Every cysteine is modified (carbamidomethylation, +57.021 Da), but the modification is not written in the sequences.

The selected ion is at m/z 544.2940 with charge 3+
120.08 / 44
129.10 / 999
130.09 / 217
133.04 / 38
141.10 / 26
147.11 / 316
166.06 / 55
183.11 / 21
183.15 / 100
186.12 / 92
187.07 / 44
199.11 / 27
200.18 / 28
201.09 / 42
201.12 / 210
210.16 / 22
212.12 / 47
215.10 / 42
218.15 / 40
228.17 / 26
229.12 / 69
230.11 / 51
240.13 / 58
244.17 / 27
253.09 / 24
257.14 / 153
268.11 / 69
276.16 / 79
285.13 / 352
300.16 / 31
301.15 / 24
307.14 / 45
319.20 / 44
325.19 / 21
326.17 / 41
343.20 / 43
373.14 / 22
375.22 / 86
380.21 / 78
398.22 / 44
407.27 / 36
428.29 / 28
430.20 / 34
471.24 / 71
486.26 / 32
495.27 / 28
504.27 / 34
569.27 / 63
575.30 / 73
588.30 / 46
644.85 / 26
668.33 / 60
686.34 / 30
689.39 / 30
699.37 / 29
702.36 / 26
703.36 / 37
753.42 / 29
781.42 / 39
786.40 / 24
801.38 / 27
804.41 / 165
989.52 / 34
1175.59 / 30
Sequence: KVDIGEGKTQAEVEK (prob. 0.99)
Modified residues: none; Elemental formula: C69H119N19O26; Error: +1.7 ppm; Share of listed intensity explained: 53%; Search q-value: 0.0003; Protein: Glycine cleavage system P protein, subunit 1 (gcvP1, Q73M84)
What each peak is:
m/z 129.10: y1-H2O
m/z 130.09: y1-NH3
m/z 147.11: y1
m/z 200.18: a2
m/z 210.16: b2-H2O
m/z 228.17: b2
m/z 276.16: y2
m/z 300.16: internal IGE
m/z 301.15: internal TQA
m/z 325.19: b3-H2O
m/z 326.17: b3-NH3
m/z 343.20: b3
m/z 375.22: y3
m/z 430.20: internal TQAE
m/z 495.27: y9++
m/z 504.27: y4
m/z 575.30: y5
m/z 588.30: y11++
m/z 644.85: y12++
m/z 686.34: y6-NH3
m/z 699.37: b7
m/z 702.36: y13++
m/z 703.36: y6
m/z 786.40: y7-H2O
m/z 804.41: y7
m/z 989.52: y9
m/z 1175.59: y11

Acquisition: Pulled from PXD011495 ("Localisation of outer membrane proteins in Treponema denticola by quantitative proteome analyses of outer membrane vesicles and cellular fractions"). Sample source (organism): Treponema denticola ATCC 35405. Sample details: strain: ATCC 35405. The peptides come from proteins digested with trypsin. Mass spectrometer Q Exactive, fragmentation HCD.